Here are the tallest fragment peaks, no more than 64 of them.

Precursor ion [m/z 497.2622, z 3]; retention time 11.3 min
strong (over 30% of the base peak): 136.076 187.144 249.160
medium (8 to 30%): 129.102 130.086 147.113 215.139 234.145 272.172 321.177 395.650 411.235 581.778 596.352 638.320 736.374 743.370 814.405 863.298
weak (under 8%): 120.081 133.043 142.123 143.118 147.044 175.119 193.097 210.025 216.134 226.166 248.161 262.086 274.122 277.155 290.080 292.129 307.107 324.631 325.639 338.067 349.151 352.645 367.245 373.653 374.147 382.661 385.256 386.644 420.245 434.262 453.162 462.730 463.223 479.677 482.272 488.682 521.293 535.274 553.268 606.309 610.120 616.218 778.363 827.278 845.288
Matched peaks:
- 147.113: y1
- 248.161: y2
- 420.245: y4
- 535.274: y5
- 606.309: y6
- 743.370: y7
- 814.405: y8
- 553.268: y10²⁺
- 581.778: y11²⁺
- 638.320: y12²⁺
- 215.139: b2
- 129.102: y1-H2O
- 130.086: y1-NH3
- 462.730: y9-H2O²⁺
- 463.223: y9-NH3²⁺
- 187.144: a2
- 292.129: internal YQ
- 349.151: internal GYQ
- 136.076: imm Y
Candidate peptides:
* TIIGYQAHADTATK (confidence 99%)
Mods: none
Elemental formula: C65H104N18O22
Calculated mass: 1488.7573 Da
Matched intensity: 51%
Bond coverage: 10 of 13
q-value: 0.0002
Organism: Homo sapiens
Neutral mass: 1488.765 Da

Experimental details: Species: Homo sapiens. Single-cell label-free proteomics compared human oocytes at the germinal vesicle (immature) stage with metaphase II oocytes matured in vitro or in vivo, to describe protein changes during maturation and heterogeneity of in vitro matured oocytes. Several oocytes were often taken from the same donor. Conditions of this sample: material: oocyte (single cell); time: germinal vesicle stage; treatment: none (immature). Peptides were generated by digestion with trypsin. MS instrument: Q Exactive HF | fragmentation: HCD.